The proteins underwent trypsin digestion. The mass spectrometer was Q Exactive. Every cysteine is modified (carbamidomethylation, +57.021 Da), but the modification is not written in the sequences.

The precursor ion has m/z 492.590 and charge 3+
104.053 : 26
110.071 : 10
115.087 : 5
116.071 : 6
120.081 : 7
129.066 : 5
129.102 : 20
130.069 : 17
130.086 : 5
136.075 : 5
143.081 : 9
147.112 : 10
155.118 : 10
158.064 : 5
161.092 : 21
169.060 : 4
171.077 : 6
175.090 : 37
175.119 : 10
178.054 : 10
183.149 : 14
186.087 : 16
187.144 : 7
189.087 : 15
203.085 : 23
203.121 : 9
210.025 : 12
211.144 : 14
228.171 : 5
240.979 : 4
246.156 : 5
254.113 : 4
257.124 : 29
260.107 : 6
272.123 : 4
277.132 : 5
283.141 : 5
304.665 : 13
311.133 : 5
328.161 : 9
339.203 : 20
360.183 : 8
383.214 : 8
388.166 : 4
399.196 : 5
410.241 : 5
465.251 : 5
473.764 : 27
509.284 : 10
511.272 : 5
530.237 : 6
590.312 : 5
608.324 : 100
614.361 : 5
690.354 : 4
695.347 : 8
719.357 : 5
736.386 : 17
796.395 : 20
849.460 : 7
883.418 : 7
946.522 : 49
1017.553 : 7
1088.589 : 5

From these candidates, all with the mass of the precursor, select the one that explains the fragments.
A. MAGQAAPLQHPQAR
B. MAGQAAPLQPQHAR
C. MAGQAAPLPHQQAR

Option B, MAGQAAPLQPQHAR.

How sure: 0.99
Identified fragments: 175.12: y1 +R | 246.16: y2 +A | 383.21: y3 +H | 511.27: y4 +Q | 608.32: y5 +P | 304.67: y5²⁺ | 736.39: y6 +Q | 849.46: y7 +L | 946.52: y8 +P | 473.76: y8²⁺ | 1017.55: y9 +A | 509.28: y9²⁺ | 1088.59: y10 +A | 203.09: b2 +MA | 260.11: b3 +G | 388.17: b4 +Q | 530.24: b6 +AA | 719.36: y6-NH3 | 360.18: y6-NH3²⁺ | 465.25: y8-NH3²⁺ | 175.09: a2 | 115.09: internal-AA-CO | 129.07: internal-AG | 143.08: internal-AA | 183.15: internal-PL-CO | 186.09: internal-GQ | 211.14: internal-PL | 257.12: internal-AGQ | 328.16: internal-AGQA | 339.20: internal-PLQ | 410.24: internal-APLQ | 104.05: immonium M | 110.07: immonium H